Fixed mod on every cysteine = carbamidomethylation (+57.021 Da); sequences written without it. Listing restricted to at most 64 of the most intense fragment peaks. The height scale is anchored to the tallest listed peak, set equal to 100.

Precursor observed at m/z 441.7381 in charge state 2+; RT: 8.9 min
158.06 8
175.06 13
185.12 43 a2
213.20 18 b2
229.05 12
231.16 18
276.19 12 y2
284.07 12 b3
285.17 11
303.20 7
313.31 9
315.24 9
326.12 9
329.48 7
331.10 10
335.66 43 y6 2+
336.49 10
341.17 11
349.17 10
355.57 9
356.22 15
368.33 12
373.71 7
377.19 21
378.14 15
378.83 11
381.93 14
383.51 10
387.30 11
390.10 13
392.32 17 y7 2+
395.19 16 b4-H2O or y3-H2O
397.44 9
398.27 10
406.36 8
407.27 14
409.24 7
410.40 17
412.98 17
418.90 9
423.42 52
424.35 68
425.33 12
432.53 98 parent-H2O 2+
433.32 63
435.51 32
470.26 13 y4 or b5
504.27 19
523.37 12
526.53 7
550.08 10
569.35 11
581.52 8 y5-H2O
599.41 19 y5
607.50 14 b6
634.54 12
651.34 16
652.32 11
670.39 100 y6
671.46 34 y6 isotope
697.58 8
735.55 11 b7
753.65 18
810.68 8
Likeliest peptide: VLAEGHKE
Estimated probability: 0.99
Formula: C38H63N11O13; Monoisotopic mass: 881.4607 Da; Bond coverage: 5 of 7; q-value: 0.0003; Residues whose order the peaks leave open: E4-H6

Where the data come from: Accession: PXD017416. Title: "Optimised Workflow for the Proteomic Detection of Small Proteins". Sample source (organism): Bacillus subtilis subsp. subtilis str. 168. Experimental condition: strain: 168 trp+; material: cells; extract: trypsin digest; method: LTQ Orbitrap Elite, CID. Proteins were subjected to digestion with trypsin. Precursors were fragmented using CID. MS2 resolution: low (0.5 m/z tolerance).